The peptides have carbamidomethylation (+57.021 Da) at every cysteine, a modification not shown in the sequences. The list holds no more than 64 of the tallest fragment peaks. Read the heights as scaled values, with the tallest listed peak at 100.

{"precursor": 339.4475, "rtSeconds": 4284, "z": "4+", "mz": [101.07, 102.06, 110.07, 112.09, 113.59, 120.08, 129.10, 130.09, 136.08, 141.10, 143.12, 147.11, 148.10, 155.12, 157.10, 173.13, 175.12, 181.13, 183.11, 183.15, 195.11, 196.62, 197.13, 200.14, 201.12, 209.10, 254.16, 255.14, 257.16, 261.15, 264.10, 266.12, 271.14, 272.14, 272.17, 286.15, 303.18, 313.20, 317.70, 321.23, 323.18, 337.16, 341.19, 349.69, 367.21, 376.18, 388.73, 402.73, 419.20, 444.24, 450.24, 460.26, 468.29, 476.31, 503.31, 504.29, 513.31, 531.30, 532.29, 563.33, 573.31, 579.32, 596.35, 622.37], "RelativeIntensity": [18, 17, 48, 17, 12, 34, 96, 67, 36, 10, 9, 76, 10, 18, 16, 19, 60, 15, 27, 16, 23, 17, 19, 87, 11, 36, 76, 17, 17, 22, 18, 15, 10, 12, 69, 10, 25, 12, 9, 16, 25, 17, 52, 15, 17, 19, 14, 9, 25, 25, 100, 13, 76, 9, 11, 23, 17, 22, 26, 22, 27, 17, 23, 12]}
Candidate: RPSPLAHQPVPR
P(correct): 99%
Modifications: none
Elemental formula: C60H99N21O15
Error: -1.5 ppm
Share of listed intensity explained: 41%
Protein: Kinesin-like protein KIF13B (KIF13B, Q9NQT8)
Protein positions: 1479-1490
Species: Homo sapiens
Order not shown by the fragments: R1-P2, P4-L5, P9-V10
Interpreted peaks: 175.12 is y1 | 272.17 is y2 | 468.29 is y4 | 596.35 is y5 | 367.21 is y6++ | 402.73 is y7++ | 254.16 is b2 | 341.19 is b3 | 622.37 is b6 | 444.24 is b8++ | 255.14 is y2-NH3 | 579.32 is y5-NH3 | 323.18 is b3-H2O | 303.18 is b6-NH3++ | 313.20 is a3 | 337.16 is internal-AHQ | 450.24 is internal-LAHQ | 101.07 is imm(Q) | 110.07 is imm(H) | 112.09 is imm(R-NH3)

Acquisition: In terms of species, the sample is from Homo sapiens. Protease: trypsin. Dissociation method: HCD.